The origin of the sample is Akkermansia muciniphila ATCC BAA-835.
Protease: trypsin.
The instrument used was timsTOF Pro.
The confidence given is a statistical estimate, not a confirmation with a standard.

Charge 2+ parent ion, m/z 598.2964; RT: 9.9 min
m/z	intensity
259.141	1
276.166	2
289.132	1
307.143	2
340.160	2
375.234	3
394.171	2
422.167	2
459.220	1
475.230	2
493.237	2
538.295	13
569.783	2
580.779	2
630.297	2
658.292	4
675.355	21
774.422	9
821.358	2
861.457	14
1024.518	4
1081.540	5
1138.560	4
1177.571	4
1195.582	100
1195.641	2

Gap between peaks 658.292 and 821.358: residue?
For a gap of 163.066, the match is tyrosine (Y), with residue mass 163.063.

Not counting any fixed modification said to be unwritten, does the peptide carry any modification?
No, none to report.

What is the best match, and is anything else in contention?
GGGYSVHYVTR
Chance of being right: 99%
Runners-up: none found

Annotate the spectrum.
  259.141 y2-NH3
  276.166 y2
  375.234 y3
  394.171 a5
  422.167 b5
  538.295 y4
  569.783 y10^2
  630.297 a7
  658.292 b7
  675.355 y5
  774.422 y6
  821.358 b8
  861.457 y7
  1024.518 y8
  1081.540 y9
  1138.560 y10
  1195.582 prec

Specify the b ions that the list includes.
b5, b7 and b8.

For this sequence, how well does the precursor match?
The m/z calculates to 598.2964, so the error is +0.1 ppm.

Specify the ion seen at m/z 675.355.
The ion observed at m/z 675.355 is y5. It represents the last 5 residues (HYVTR), charge 1+.

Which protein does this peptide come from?
L-fucose isomerase (fucI, B2UN39), residues 442 to 452.